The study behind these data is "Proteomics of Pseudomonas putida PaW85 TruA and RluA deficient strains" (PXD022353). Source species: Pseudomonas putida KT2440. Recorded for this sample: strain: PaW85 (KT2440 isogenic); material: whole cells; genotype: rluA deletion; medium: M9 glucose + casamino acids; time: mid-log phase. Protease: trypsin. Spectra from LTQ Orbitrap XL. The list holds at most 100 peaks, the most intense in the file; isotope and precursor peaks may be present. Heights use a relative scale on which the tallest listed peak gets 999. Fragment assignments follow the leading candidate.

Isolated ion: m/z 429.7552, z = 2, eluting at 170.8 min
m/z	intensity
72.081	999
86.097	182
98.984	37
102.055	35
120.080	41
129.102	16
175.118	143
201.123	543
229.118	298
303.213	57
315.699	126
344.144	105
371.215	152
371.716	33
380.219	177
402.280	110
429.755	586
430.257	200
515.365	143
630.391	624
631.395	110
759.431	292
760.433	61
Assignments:
y2 +RK 303.213
y3 +V 402.280
y4 +L 515.365
y5 +D 630.391
y5++ 315.699
b2 +DI 229.118
b3 +D 344.144
y1-H2O 129.102
a2 201.123
parent++ 429.755
Imm-V 72.081
Imm-L/I 86.097
parent++ M+1 430.257
y5 M+1 631.395
Candidate sequences:
1. DIDLVRK, probability 0.95
Chemical formula: C37H67N11O12 | Monoisotopic mass: 857.4971 Da | Mass error: -1.4 ppm | Order taken from the database: D1-I2, R6-K7